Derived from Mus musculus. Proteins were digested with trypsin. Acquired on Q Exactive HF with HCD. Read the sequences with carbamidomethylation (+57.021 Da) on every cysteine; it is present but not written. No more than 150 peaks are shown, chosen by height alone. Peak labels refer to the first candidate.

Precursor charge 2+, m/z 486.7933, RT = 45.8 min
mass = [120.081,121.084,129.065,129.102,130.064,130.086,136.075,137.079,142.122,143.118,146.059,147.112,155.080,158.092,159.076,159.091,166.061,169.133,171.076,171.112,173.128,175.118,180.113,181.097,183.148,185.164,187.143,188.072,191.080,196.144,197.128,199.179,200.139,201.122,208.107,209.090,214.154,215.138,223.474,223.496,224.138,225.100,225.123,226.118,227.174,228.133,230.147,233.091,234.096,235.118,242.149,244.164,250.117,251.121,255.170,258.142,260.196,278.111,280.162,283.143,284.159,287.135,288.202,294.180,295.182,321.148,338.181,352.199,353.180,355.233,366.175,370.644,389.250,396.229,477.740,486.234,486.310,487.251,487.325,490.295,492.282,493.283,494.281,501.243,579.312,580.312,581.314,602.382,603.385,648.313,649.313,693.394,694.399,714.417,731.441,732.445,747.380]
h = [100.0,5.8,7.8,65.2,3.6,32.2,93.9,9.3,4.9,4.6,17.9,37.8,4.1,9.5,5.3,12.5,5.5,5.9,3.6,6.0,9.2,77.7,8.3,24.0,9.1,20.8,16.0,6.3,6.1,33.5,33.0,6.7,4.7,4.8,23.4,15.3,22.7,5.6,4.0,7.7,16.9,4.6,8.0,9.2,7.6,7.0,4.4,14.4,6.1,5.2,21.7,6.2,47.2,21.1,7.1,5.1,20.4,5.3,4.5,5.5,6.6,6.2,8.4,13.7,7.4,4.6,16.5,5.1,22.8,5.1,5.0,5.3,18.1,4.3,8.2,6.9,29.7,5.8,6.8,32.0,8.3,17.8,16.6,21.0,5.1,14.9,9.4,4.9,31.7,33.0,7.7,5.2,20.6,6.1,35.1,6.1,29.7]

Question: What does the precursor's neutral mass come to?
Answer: 971.572 Da, obtained as 2 × (m/z − 1.00728).

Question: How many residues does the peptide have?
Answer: 8 residues.

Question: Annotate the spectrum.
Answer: 175.118 -> y1 +R, 288.202 -> y2 +I, 389.250 -> y3 +T, 490.295 -> y4 +T, 603.385 -> y5 +L, 731.441 -> y6 +Q, 242.149 -> b2 +QL, 158.092 -> y1-NH3, 714.417 -> y6-NH3, 224.138 -> b2-H2O, 225.123 -> b2-NH3, 352.199 -> b3-H2O, 353.180 -> b3-NH3, 214.154 -> a2, 355.233 -> int. LQL, 732.445 -> y6 isotope

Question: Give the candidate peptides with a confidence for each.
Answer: QLQLTTIR, firm, 99%

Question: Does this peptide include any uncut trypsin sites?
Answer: No missed cleavages.